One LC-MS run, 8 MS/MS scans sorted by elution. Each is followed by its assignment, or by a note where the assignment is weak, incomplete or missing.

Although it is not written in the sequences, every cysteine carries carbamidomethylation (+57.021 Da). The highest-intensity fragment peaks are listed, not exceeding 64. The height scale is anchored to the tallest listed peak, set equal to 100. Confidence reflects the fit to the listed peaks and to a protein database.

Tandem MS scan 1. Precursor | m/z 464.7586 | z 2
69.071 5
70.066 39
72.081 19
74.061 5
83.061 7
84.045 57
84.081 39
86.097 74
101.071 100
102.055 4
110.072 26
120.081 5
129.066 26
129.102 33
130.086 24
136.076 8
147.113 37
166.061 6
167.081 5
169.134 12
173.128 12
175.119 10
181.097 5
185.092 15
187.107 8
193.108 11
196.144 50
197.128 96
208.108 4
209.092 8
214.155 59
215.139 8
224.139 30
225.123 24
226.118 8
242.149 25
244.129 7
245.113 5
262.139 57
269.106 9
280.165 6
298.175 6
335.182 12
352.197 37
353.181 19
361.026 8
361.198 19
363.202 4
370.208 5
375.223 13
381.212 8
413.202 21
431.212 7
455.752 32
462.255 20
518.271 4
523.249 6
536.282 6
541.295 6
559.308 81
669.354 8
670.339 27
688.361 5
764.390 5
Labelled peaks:
a1+ 101.071
y5+ 559.308
immonium L/I 86.097
a2+ 214.155
immonium Q-NH3 84.045
y2+ 262.139
immonium P 70.066
immonium K-NH3 84.081
y1+ 147.113
b3-H2O+ 352.197
y1-H2O+ 129.102
precursor-H2O++ 455.752
b2-H2O+ 224.139
y6-NH3+ 670.339
b2+ 242.149
b2-NH3+ 225.123
y1-NH3+ 130.086
int. PSID 413.202
y4+ 462.255
b3-NH3+ 353.181
int. PS 185.092
y3+ 375.223
y6-H2O++ 335.182
y6-H2O+ 669.354
int. QP 226.118
y2-H2O+ 244.129
int. PSI-H2O 280.165
y5-H2O+ 541.295
int. PSI 298.175
b5-H2O+ 536.282
b7-H2O+ 764.390
int. PS-H2O 167.081
y2-NH3+ 245.113
b3+ 370.208
Potential peptides:
1) QIQPSIDK [secure, 99%]
Modifications: none
Monoisotopic mass: 927.5025 Da
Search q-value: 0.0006
Organism: Sparus aurata
Stretches of unproven order: Q1-I2

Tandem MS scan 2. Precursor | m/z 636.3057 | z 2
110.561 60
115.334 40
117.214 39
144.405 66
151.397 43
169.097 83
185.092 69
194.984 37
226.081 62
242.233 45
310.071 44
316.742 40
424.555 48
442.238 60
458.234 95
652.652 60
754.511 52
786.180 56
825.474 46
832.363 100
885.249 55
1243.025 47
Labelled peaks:
y7+ 832.363
y4+ 458.234
b2+ 169.097
Potential peptides:
1) APTGIEMNPGER [probable, 90%]
Modifications: none
Monoisotopic mass: 1270.5976 Da
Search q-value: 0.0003
Organism: Sparus aurata
Stretches of unproven order: A1-P2, T3-I5, E6-N8, P9-R12

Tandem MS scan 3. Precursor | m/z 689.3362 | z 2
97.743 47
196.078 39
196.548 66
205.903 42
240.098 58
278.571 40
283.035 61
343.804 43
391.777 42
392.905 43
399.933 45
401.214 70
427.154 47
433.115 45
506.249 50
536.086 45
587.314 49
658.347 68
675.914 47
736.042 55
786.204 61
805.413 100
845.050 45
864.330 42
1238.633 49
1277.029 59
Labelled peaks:
y7+ 805.413
y3+ 401.214
y6+ 658.347
b2-H2O+ 240.098
y5+ 587.314
Potential peptides:
1) EQTDVFASVPER [probable, 90%]
Modifications: none
Monoisotopic mass: 1376.6572 Da
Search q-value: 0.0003
Organism: Sparus aurata
Stretches of unproven order: E1-V5, S8-V9, P10-R12

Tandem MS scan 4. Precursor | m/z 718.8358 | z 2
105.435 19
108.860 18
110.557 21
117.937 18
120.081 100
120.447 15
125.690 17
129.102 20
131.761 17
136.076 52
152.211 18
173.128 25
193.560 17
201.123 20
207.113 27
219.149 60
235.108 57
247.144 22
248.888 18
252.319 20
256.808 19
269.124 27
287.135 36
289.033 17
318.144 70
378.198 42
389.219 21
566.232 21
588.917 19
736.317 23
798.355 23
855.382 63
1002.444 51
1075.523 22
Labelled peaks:
immonium F 120.081
b3-H2O+ 318.144
b8+ 855.382
int. VF-CO 219.149
b2+ 235.108
immonium Y 136.076
y10+ 1002.444
y4+ 378.198
a2+ 207.113
int. TV-CO 173.128
y8+ 798.355
int. VF 247.144
y1-H2O+ 129.102
int. TV 201.123
Potential peptides:
1) YATVFGSEGFSSGK [probable, 90%]
Modifications: none
Monoisotopic mass: 1435.6620 Da
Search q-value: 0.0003
Organism: Sparus aurata
Stretches of unproven order: Y1-A2, T3-V4, F5-G6, S7-E8, G9-F10, S11-K14

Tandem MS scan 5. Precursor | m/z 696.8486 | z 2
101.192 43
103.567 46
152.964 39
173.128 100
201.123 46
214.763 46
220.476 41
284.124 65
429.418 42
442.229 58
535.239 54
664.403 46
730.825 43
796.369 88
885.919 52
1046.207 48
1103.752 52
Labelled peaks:
a2+ 173.128
y6+ 796.369
int. PAD 284.124
b2+ 201.123
Potential peptides:
1) SIPADIIYEDEK [uncertain, 60%]

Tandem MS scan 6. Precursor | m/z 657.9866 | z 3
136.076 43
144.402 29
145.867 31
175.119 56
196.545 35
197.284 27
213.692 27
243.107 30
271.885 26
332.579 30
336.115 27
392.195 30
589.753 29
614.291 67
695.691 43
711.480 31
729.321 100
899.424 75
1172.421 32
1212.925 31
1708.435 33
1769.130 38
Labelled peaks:
y5+ 729.321
y7+ 899.424
y4+ 614.291
y1+ 175.119
immonium Y 136.076
Potential peptides:
1) LPQNVKDDYGLDFYER [probable, 90%]
Modifications: none
Monoisotopic mass: 1970.9374 Da
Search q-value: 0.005
Organism: Sparus aurata
Stretches of unproven order: L1-Y9, G10-L11, F13-E15

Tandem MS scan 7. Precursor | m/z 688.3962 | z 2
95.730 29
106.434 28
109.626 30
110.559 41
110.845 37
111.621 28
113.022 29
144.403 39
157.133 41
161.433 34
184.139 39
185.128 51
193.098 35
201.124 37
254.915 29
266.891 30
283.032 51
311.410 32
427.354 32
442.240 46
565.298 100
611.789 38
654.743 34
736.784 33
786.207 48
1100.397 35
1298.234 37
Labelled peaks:
y5+ 565.298
b2+ 185.128
a2+ 157.133
Potential peptides:
1) ALVLTVDVPYTGK [uncertain, 60%]

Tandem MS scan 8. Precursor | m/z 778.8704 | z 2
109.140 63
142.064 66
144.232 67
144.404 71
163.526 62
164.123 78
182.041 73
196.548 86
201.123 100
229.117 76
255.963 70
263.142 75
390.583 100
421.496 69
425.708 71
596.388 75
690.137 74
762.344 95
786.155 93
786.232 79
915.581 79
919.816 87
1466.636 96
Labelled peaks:
a2+ 201.123
b7-H2O+ 762.344
b2+ 229.117
y2+ 263.142
Potential peptides:
1) DITMATFIDQASLM [uncertain, 60%]

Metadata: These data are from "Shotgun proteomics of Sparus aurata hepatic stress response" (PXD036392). In terms of species, the sample is from Sparus aurata. Digestion of the proteins employed trypsin. The experiment used Q Exactive as its mass spectrometer.